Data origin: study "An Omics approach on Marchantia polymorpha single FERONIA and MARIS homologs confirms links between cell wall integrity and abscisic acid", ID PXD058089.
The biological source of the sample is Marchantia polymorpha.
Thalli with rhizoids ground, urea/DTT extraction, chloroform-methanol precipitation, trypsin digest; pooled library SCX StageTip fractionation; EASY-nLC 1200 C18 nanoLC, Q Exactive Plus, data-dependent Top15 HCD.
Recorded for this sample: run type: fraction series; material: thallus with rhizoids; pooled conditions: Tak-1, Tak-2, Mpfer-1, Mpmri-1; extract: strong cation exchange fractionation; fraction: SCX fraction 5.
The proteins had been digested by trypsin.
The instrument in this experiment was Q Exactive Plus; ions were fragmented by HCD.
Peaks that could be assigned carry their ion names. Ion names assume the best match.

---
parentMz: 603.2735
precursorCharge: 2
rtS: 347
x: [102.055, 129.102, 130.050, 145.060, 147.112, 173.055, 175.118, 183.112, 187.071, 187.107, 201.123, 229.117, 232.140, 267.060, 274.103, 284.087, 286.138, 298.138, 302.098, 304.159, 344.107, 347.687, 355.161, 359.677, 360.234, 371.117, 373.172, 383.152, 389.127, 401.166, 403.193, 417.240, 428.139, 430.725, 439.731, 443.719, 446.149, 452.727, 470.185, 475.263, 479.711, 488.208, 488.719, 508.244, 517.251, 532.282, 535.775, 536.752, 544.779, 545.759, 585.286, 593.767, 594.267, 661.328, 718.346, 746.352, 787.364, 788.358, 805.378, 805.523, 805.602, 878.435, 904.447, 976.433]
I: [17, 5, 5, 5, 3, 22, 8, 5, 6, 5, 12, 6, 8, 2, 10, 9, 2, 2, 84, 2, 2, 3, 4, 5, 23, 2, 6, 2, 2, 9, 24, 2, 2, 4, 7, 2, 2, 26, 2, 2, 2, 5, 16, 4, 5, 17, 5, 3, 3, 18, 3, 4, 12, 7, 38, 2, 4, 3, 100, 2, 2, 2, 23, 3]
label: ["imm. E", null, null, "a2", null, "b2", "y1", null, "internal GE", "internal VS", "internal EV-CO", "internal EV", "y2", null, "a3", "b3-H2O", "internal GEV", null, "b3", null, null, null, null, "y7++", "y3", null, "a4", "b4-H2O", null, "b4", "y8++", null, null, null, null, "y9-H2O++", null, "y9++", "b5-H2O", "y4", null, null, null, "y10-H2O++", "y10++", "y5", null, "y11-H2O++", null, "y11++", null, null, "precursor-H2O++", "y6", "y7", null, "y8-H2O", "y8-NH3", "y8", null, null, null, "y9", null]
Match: DGEVSGEGDKGR
Reliability: almost certain
Elemental formula: C46H76N16O22; Calculated mass: 1204.5320 Da; Precursor error: +0.4 ppm; Bond coverage: 11 of 11; Protein match: RNA helicase (AXG93_1130s1780, A0A176VG96); Protein positions: 404-415; Organism: Marchantia polymorpha; Observed mass: 1204.532 Da; Residues the ladder does not order: none